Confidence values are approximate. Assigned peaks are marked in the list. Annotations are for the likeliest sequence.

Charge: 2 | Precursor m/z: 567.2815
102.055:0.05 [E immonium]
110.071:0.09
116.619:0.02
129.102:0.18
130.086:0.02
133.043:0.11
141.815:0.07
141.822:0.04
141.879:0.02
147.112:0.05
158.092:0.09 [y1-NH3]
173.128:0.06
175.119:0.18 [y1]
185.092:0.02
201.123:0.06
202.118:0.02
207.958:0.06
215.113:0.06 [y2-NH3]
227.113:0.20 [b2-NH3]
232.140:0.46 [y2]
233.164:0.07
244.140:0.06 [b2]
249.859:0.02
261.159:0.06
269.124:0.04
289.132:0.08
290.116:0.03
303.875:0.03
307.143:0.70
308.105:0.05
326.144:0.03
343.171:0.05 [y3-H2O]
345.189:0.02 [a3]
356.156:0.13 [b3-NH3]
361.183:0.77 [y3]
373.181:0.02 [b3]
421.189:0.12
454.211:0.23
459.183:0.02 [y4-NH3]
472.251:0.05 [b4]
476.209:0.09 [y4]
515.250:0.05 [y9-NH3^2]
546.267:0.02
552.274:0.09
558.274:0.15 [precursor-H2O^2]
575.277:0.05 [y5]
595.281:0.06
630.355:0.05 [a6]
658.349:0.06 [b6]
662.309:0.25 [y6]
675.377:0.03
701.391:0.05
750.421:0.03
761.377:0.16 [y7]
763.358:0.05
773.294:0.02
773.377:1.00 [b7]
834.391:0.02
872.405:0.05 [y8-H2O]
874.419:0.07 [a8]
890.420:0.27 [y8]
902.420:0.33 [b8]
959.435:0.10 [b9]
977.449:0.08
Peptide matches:
1) SREVSVDEGR (99%)
Molecular formula: C44H76N16O19; Mass error: +1.0 ppm; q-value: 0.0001; From protein: GTP-binding protein RAD (RRAD, P55042); Protein's organism: Homo sapiens; Precursor neutral mass: 1132.548 Da; Order not shown by the fragments: S1-R2

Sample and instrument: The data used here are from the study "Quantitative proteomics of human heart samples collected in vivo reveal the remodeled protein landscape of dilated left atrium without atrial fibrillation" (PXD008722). Sample: Homo sapiens. The sample: material: right atrium biopsy; clinical group: mitral valve regurgitation; fraction: 5. Protease for the digest: trypsin. For these measurements the instrument was Q Exactive and fragmentation was done by HCD.